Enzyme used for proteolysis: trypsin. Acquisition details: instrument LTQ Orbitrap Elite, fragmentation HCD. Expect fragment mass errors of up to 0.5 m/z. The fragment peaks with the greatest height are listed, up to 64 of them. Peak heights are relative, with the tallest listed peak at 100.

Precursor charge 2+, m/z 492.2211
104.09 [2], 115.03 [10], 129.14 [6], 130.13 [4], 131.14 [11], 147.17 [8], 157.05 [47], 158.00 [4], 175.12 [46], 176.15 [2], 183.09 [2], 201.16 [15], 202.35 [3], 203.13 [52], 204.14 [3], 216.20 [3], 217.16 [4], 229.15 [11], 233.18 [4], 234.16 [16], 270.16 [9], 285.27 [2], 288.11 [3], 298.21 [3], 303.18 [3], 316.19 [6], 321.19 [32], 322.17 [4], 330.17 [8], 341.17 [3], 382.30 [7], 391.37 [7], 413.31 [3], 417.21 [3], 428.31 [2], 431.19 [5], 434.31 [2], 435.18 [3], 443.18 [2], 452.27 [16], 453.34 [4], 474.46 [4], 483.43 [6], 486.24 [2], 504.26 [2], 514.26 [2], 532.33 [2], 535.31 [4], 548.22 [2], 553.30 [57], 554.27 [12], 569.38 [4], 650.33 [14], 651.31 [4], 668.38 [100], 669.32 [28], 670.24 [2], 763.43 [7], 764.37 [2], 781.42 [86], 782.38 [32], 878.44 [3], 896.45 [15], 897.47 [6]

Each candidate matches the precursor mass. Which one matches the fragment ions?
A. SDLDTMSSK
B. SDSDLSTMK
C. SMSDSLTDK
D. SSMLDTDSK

A, sequence SDLDTMSSK. Compare the matched b and y ions: 13 for A, 6 for B, 2 for C and 4 for D.

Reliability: 99%
Assigned peaks:
104.09  imm(M)
129.14  y1-H2O
147.17  y1
175.12  a2
203.13  b2
216.20  y2-H2O
217.16  y2-NH3
234.16  y2
288.11  a3
298.21  b3-H2O
303.18  y3-H2O
316.19  b3
321.19  y3
391.37  y7 2+
431.19  b4
434.31  y4-H2O
435.18  y4-NH3
452.27  y4
453.34  y4 M+1
514.26  b5-H2O
532.33  b5
535.31  y5-H2O
553.30  y5
554.27  y5 M+1
650.33  y6-H2O
668.38  y6
669.32  y6 M+1
763.43  y7-H2O
781.42  y7
782.38  y7 M+1
878.44  y8-H2O
896.45  y8
897.47  y8 M+1